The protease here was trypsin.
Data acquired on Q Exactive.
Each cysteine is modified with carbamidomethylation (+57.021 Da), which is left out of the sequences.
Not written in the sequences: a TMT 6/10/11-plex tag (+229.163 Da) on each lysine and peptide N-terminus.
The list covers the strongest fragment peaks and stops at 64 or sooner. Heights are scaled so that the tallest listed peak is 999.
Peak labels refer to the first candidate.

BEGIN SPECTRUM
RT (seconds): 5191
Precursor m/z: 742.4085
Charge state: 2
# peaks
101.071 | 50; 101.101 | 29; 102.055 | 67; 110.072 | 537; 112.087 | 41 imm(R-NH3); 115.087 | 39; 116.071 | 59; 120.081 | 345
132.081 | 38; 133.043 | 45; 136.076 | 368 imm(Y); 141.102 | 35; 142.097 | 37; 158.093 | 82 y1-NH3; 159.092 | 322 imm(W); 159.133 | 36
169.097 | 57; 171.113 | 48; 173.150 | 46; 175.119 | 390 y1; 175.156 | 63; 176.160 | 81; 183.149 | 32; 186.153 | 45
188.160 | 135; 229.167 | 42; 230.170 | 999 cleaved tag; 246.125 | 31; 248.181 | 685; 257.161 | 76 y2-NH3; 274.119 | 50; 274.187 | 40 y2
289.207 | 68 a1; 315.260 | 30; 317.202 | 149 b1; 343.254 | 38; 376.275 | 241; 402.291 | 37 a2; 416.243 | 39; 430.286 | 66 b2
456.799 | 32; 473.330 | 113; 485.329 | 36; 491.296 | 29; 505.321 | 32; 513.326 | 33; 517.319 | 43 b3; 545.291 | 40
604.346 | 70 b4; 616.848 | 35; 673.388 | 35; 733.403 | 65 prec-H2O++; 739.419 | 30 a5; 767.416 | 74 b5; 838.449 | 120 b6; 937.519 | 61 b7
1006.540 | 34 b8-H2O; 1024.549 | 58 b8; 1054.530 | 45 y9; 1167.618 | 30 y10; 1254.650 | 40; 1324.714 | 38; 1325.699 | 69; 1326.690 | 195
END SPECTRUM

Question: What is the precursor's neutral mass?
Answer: 1482.802 Da, found by subtracting 1.00728 from the m/z and multiplying the difference by 2.

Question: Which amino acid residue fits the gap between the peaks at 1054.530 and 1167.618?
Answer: Subtraction gives 113.088, which matches the residue mass of leucine or isoleucine (L/I) (113.084).

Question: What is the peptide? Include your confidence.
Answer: SLSSYAVSWVR (confident, 99%)

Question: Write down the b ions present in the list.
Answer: b1, b2, b3, b4, b5, b6, b7 and b8.

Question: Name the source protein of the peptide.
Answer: Ig-like domain-containing protein (LOC104968484, G3N188), residues 47 to 57.